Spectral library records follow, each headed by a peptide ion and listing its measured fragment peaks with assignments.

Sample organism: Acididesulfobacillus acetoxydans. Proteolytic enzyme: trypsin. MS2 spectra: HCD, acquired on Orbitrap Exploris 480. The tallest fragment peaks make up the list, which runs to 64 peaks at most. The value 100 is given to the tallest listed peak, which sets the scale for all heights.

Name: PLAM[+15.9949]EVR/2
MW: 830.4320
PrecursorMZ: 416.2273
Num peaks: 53
110.072 5
120.081 7
129.102 9
136.076 9
147.113 6
158.093 3 y(1)-NH3
173.129 4
175.120 20 y(1)
183.150 100 a(2)
183.171 4
187.143 4
199.181 3
211.145 35 b(2)
224.204 3
228.134 3
242.185 3
244.166 13
255.146 4
274.189 22 y(2)
276.570 3
282.181 6 b(3)
311.660 3
312.179 11
367.697 7 y(6) 2+
384.226 18 precursor-CH4SO 2+
399.200 4
403.230 8 y(3)
412.694 3
429.211 4 b(4)
486.269 13 y(4)-CH4SO
494.291 6
494.786 4
519.612 3
530.275 6
534.281 3
550.267 13 y(4)
550.834 3
551.252 3
555.824 12
557.307 97 y(5)-CH4SO
562.267 4
573.271 3
601.288 4
613.354 3
616.269 5
621.183 4
621.306 94 y(5)
643.361 3
670.264 4
670.392 58 y(6)-CH4SO
733.362 4
734.391 53 y(6)
734.902 3
How sure: secure

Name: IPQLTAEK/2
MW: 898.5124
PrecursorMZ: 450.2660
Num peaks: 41
105.877 1
110.072 2
115.087 2
129.103 10 y(1)-H2O
130.087 5 y(1)-NH3
136.077 2
147.113 9 y(1)
161.849 1
179.308 1
183.151 5 a(2)
185.167 2
198.125 3 internal PQ-CO
211.145 5 b(2)
226.120 11 internal PQ
254.005 1
258.147 3 y(2)-H2O
283.775 1
336.191 2 y(6)-H2O 2+
339.206 5 b(3)
347.194 3 y(3)
384.718 2 y(7)-H2O 2+
385.212 10 y(7)-NH3 2+
393.674 1
393.723 100 y(7) 2+
394.288 2
440.253 3 internal PQLT
448.241 7 y(4)
511.291 3 internal PQLTA
561.326 19 y(5)
587.534 1
612.333 2
622.317 2
640.333 4 internal PQLTAE
671.382 4 y(6)-H2O
672.362 8 y(6)-NH3
673.378 2
689.387 20 y(6)
735.379 2
786.259 2
786.441 32 y(7)
790.435 3
How sure: secure

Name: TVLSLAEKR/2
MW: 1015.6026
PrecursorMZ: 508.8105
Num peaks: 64
101.072 8
110.072 6
115.087 6
129.067 15
129.103 52
136.076 12
141.067 5
143.083 6
155.083 10
173.129 81 a(2)
175.120 25 y(1)
186.089 7
200.104 11
201.125 52 b(2)
216.137 5
217.138 7
243.112 5
249.163 5
258.111 8
269.126 8
303.217 12 y(2)
314.147 7
314.210 7 b(3)
351.212 8
351.713 18
383.233 4 b(4)-H2O
395.210 5
400.227 6
408.751 32 y(7) 2+
412.205 5
421.209 6
432.262 4 y(3)
460.724 37
472.771 6
473.329 9
486.233 5
499.776 5
500.288 5
503.298 19 y(4)
518.244 4
532.274 6
541.314 6
541.835 4
600.336 6
604.368 5
605.368 8
616.380 20 y(5)
619.299 9
654.406 4
659.377 9
685.408 6 y(6)-H2O
701.416 28
702.419 66
703.415 94 y(6)
741.442 4
766.380 4
772.404 6
774.437 5
786.464 6
799.452 7
816.496 100 y(7)
823.393 10
873.497 4
920.442 19
How sure: secure

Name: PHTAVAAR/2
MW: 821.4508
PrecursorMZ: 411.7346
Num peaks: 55
110.072 46 imm(H)
112.088 3 imm(R-NH3)
116.072 2
120.082 8
129.103 19
132.103 3
136.077 5
145.250 2
155.117 2
158.094 3 y(1)-NH3
162.104 4
166.062 24
173.129 5
175.120 20 y(1)
207.125 15 a(2)
213.086 2
215.140 2
230.115 2
235.120 79 b(2)
239.115 5 internal HT
243.135 3
246.157 6 y(2)
251.151 3
300.171 3 y(3)-NH3
309.148 3
312.180 9
317.198 7 y(3)
318.158 4 b(3)-H2O
336.168 3 b(3)
354.203 45 y(7)-H2O 2+
363.208 35 y(7) 2+
368.202 8
372.679 4
402.729 24 precursor-H2O 2+
416.263 6 y(4)
417.259 3
438.751 3
439.229 5
454.210 6
487.301 31 y(5)
498.246 4
503.748 3
570.337 22 y(6)-H2O
579.364 6
583.288 3
584.282 3
588.349 100 y(6)
598.331 11
617.288 3
617.807 3
618.296 3
707.383 3
708.402 7
725.412 15 y(7)
731.384 3
How sure: secure